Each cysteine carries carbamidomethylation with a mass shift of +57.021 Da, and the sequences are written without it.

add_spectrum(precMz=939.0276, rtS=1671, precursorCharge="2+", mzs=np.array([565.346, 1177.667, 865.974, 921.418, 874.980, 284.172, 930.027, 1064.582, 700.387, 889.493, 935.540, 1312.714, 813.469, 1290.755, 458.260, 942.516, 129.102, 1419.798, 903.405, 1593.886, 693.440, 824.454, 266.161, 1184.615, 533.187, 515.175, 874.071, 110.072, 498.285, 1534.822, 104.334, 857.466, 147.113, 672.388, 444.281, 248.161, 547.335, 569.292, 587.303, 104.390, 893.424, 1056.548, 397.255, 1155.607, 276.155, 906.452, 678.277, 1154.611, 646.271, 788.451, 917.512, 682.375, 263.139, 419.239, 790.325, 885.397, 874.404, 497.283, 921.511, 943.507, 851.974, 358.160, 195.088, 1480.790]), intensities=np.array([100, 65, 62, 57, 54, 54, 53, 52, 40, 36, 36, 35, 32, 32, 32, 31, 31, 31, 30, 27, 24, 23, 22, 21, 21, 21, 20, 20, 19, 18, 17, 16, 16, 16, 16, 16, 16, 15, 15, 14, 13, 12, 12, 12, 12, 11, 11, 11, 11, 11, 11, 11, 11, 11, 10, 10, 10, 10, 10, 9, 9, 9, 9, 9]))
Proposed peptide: KTLDEILENQKPALHK (0.99)
PTMs: none
Error: -0.6 ppm
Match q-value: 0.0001
Protein: Utrophin (UTRN, P46939)
Precursor neutral mass: 1876.041 Da
What each peak is:
immonium H 110.072
y1-H2O+ 129.102
y1+ 147.113
y2-H2O+ 266.161
y2+ 284.172
internal-LDE 358.160
y3+ 397.255
internal-PALH 419.239
b4+ 458.260
y5+ 565.346
b5-H2O+ 569.292
b5+ 587.303
a6+ 672.388
b6-H2O+ 682.375
y6+ 693.440
b6+ 700.387
b7+ 813.469
y14++ 824.454
b15-NH3++ 857.466
b15++ 865.974
y15++ 874.980
precursor-H2O++ 930.027
y8+ 935.540
b8+ 942.516
b9+ 1056.548
y9+ 1064.582
y10+ 1177.667
b10+ 1184.615
y11+ 1290.755
b11+ 1312.714
y12+ 1419.798
b13+ 1480.790
y13+ 1534.822
b14+ 1593.886

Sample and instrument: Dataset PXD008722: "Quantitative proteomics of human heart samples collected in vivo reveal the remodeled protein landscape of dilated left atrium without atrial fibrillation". In terms of species, the sample is from Homo sapiens. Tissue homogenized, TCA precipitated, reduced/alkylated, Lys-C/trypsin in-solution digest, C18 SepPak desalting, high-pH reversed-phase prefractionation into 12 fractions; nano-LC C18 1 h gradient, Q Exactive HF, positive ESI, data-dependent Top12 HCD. Recorded for this sample: material: right atrium biopsy; clinical group: mitral valve regurgitation; fraction: 8. The protease used was trypsin. Frag. method: HCD.